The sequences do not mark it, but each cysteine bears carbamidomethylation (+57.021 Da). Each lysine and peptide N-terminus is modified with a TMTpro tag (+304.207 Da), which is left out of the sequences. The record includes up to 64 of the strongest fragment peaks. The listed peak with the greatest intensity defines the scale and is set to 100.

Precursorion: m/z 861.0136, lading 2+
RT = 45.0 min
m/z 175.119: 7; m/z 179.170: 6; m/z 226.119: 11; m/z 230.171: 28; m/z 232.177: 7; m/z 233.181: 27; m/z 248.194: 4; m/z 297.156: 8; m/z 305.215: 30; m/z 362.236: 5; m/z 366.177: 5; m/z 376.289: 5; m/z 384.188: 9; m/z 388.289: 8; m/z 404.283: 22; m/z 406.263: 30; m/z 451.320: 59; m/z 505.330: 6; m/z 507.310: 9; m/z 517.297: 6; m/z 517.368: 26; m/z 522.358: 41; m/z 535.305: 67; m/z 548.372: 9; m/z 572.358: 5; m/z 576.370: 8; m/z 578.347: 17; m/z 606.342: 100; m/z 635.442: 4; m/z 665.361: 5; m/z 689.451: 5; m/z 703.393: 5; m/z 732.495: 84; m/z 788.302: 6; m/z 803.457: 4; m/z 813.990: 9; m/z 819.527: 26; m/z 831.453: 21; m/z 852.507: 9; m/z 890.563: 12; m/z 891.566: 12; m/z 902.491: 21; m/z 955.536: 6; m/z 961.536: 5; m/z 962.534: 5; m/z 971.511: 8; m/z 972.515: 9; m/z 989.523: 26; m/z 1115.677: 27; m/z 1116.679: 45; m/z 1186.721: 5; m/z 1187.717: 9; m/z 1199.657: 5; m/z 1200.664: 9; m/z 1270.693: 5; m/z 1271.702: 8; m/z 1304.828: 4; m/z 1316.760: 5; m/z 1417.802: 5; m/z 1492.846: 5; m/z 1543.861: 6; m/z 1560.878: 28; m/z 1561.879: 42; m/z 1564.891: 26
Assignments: 451.320 [y1 +K], 522.358 [y2 +A], 635.442 [y3 +L], 732.495 [y4 +P], 819.527 [y5 +S], 890.563 [y6 +A], 1115.677 [y8 +PQ], 1186.721 [y9 +A], 406.263 [b1 +T], 535.305 [b2 +E], 606.342 [b3 +A], 703.393 [b4 +P], 831.453 [b5 +Q], 902.491 [b6 +A], 989.523 [b7 +S], 1199.657 [b9 +PL], 1270.693 [b10 +A], 505.330 [y2-NH3], 517.297 [b2-H2O], 971.511 [b7-H2O], 507.310 [a2], 578.347 [a3], 803.457 [a5], 226.119 [int PQ], 297.156 [int APQ], 384.188 [int PQAS], 305.215 [intact tag], 891.566 [y6+i], 972.515 [b7-H2O+i]
Top hit: TEAPQASPLAK
Probability correct: 0.99
Mass error: +6.4 ppm | Intensity explained: 62% | Cleavages seen: 10 of 10 | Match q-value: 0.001 | Protein: MICAL-like protein 2 (MICALL2, Q8IY33) | Position in protein: 488-498 | Protein's organism: Homo sapiens | Measured neutral mass: 1720.013 Da | Stretches of unproven order: none

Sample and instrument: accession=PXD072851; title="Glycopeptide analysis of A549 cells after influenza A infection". The sample: organism: Homo sapiens; influenza A virus; strain: A549; material: cells; fraction: F14. Digestion protease: trypsin. Peptide fragmentation: HCD.